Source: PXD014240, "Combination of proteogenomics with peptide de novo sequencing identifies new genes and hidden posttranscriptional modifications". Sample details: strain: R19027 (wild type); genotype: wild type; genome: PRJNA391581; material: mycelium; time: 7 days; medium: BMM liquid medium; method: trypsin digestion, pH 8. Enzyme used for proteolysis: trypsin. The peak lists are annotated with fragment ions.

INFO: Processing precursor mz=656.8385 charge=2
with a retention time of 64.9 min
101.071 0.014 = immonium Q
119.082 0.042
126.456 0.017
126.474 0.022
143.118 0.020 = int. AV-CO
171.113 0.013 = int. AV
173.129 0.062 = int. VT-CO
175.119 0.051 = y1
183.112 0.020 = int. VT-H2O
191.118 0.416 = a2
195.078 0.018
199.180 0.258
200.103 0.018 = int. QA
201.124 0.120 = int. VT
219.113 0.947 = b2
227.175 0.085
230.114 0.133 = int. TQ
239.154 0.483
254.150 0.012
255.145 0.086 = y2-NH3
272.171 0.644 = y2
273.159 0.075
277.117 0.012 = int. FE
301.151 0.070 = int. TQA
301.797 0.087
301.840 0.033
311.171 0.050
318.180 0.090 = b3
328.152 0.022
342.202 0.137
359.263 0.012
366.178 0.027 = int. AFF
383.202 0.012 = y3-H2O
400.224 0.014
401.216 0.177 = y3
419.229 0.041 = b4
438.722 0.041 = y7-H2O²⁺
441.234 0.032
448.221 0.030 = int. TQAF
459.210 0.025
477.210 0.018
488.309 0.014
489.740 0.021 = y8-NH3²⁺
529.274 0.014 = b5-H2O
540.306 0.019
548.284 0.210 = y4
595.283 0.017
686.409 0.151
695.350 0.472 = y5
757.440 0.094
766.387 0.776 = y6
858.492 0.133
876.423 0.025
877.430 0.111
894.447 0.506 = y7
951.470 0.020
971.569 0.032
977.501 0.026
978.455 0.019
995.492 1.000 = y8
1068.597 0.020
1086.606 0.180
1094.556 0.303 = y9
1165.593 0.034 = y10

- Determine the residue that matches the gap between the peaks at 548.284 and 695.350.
  Delta = 147.066; match: phenylalanine (F) (residue mass 147.068).

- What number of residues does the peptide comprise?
  It contains 11 residues.

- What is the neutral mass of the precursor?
  Neutral mass: 1311.662 Da; formula: (m/z − 1.00728) × 2.

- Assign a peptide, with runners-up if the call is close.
  - FAVTQAFFEPR (near certain, 99%)
Probably co-isolated: LIDLTAPTEIVK/2 at m/z 656.89, with b2 227.175, b3 342.202, y3 359.263, y4 488.309, y6 686.409, y7 757.440, y8 858.492, y10 1086.606